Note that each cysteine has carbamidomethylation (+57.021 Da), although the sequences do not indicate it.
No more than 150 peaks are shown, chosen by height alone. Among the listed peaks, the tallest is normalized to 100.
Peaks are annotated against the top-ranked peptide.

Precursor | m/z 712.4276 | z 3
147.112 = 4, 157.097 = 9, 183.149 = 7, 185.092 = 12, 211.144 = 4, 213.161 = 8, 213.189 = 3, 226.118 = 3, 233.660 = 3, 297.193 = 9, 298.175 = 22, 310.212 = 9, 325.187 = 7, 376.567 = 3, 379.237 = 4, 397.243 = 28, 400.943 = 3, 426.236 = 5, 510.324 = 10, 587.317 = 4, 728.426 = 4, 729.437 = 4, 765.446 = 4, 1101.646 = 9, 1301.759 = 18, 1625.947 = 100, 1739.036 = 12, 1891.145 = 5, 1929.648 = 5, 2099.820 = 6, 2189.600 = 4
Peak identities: 147.112 -> y(1) | 157.097 -> a(2) | 183.149 -> int. PI-CO | 185.092 -> b(2) | 211.144 -> int. PI | 213.161 -> int. IV | 226.118 -> int. PAG | 298.175 -> b(3) | 310.212 -> int. PIV | 325.187 -> int. PAGV | 379.237 -> b(4)-H2O | 397.243 -> b(4) | 426.236 -> int. PAGVT | 510.324 -> b(5) | 728.426 -> y(7)-NH3 | 729.437 -> y(14)²⁺ | 1101.646 -> y(10) | 1301.759 -> y(12) | 1625.947 -> y(16) | 1739.036 -> y(17)
Assignment: SPIVIPAGVTVEVKDGIITVK
Chance of being right: 0.90
Explained intensity: 85%; Bond coverage: 8 of 20; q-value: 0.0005; Protein match: Large ribosomal subunit protein uL6 (rplF, A5FN06); Measured neutral mass: 2134.261 Da

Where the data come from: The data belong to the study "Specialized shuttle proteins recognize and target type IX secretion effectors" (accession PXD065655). The origin of the sample is Flavobacterium johnsoniae. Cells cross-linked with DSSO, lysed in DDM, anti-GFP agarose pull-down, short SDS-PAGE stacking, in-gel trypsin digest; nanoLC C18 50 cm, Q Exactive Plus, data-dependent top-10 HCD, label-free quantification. Protein cleavage by trypsin. Run on Q Exactive Plus. Note that fragments of known charge are reported as if singly charged.